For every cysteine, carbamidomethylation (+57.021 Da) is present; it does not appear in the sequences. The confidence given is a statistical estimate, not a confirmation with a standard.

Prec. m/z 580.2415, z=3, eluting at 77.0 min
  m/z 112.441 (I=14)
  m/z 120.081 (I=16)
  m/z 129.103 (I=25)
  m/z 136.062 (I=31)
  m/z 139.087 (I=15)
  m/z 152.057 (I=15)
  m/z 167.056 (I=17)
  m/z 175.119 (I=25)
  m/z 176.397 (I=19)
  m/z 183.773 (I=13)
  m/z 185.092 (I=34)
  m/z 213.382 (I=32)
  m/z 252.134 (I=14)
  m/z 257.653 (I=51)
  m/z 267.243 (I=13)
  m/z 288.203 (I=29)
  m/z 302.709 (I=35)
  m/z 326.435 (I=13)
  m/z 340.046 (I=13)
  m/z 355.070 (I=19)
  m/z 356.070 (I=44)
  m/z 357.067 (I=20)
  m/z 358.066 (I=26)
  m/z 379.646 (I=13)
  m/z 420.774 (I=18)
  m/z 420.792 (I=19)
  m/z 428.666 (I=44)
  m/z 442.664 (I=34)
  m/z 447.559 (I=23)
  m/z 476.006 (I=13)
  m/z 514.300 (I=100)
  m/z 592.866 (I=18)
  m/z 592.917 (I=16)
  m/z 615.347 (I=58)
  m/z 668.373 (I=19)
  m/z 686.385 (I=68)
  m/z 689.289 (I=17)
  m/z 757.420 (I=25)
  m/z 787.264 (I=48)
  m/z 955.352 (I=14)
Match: SPS[+79.9663]PPDGS[+79.9663]PAATPEIR [0.75] / S[+79.9663]PSPPDGS[+79.9663]PAATPEIR [0.15] / S[+79.9663]PS[+79.9663]PPDGSPAATPEIR [0.10]
The site of the modification is ambiguous.
Precursor neutral mass: 1737.703 Da
Annotated peaks (first sequence): 175.119 y1; 185.092 b2; 257.653 y4(2+); 288.203 y2; 514.300 y4; 615.347 y5; 668.373 y6-H2O; 686.385 y6; 757.420 y7; 787.264 b8-H3PO4; 955.352 b10-H3PO4

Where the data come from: In terms of species, the sample is from Homo sapiens. Conditions of this sample: material: brain tissue, hippocampal formation; clinical group: Alzheimer's disease (Braak stage III-IV); extract: Fe(III)-IMAC phosphopeptide enrichment. Enzymatic digestion was performed using trypsin. Fragmentation: HCD; instrument: Q Exactive HF.